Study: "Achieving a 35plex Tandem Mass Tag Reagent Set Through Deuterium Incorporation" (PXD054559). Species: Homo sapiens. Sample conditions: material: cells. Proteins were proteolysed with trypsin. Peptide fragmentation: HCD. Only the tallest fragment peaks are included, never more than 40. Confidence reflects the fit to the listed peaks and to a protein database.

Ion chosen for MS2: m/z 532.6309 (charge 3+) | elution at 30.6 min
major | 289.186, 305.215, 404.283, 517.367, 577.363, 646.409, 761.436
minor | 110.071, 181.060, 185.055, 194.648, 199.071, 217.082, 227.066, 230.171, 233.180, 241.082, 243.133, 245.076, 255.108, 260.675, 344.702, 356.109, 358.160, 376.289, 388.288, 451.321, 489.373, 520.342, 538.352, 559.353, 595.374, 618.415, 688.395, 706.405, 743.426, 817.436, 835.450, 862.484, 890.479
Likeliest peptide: none found
Neutral mass: 1594.871 Da